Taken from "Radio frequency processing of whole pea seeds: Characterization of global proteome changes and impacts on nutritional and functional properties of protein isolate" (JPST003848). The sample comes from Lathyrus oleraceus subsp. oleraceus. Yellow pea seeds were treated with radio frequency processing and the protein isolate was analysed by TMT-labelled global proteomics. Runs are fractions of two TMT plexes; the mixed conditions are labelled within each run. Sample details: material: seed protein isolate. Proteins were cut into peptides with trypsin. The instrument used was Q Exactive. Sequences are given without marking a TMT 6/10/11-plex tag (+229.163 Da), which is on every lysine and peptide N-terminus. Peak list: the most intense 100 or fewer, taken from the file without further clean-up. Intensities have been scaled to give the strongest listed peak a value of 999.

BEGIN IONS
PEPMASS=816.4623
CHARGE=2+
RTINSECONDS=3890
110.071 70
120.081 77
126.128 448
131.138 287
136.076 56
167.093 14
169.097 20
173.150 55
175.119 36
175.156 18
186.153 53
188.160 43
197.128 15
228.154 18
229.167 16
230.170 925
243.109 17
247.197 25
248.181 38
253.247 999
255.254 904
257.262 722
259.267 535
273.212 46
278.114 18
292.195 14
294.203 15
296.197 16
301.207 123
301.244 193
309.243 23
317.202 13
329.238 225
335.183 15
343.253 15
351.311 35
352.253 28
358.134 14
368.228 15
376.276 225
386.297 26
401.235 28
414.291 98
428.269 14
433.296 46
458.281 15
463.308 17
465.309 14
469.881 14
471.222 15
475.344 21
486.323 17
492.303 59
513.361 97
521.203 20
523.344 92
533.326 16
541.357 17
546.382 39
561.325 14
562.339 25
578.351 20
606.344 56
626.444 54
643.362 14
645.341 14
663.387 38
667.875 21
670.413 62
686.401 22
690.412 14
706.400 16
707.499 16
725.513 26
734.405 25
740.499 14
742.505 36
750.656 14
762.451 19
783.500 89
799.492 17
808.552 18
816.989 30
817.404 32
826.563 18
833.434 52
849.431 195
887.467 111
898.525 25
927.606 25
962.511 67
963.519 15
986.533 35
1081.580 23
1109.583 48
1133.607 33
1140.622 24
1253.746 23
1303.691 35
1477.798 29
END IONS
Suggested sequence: VYNQDLFFK
Probability correct: 0.99
Other candidates: none
Elemental formula: C73[13C]8H120N14[15N]2O19
Calculated monoisotopic mass: 1630.9125 Da
Precursor error: -1.5 ppm
Share of listed intensity explained: 39%
Source protein: Pyruvate kinase (KIW84_064783, A0A9D5A6L6)
Residues: 372-380
Annotation:
ion	m/z
y1	376.28
y2	523.34
y3	670.41
y4	783.50
y5	898.53
y7	1140.62
y8	1303.69
b1	329.24
b2	492.30
b3	606.34
b4	734.41
b5	849.43
b6	962.51
b7	1109.58
a1	301.24
a3	578.35
int NQD	358.13
int NQDL	471.22
int YNQD	521.20
immonium F	120.08
immonium Y	136.08
tag ion	230.17
reporter ion	126.13
reporter ion	131.14
b6+i	963.52